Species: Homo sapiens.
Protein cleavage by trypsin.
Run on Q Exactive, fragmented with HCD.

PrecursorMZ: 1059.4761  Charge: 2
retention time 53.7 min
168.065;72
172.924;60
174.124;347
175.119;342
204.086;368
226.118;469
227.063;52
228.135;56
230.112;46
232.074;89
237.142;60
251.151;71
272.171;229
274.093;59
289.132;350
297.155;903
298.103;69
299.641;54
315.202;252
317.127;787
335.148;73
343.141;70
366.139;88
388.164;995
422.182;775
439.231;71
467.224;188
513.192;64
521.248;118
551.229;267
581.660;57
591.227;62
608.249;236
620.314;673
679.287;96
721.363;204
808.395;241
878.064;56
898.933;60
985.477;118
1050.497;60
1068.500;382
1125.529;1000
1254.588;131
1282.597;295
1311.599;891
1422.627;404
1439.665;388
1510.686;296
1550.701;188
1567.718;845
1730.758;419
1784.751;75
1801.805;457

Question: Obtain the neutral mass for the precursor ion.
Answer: That works out to 2116.938 Da: (m/z − 1.00728) × 2.

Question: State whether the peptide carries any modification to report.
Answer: Yes - carbamidomethylation on the N-terminus, carbamidomethylation on C2 and carbamidomethylation on C18.

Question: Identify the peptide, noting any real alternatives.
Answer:
  [Carbamidomethyl]-VC[Carbamidomethyl]AYGAQGEGPYSSLVSC[Carbamidomethyl]R (confidence 85%)
  something unlisted (confidence 15%)

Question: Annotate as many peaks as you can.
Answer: y1 at 175.12, internal-C[Carbamidomethyl]A at 232.07, a2 at 289.13, b2 at 317.13, y2 at 335.15, b3 at 388.16, y3 at 422.18, y4 at 521.25, b4 at 551.23, b5 at 608.25, b6 at 679.29, y6 at 721.36, y7 at 808.40, y9-H2O at 1050.50, y9 at 1068.50, y10 at 1125.53, y11 at 1254.59, y12 at 1311.60, y13-NH3 at 1422.63, y13 at 1439.67, y14 at 1510.69, y15-NH3 at 1550.70, y15 at 1567.72, y16 at 1730.76, y17 at 1801.81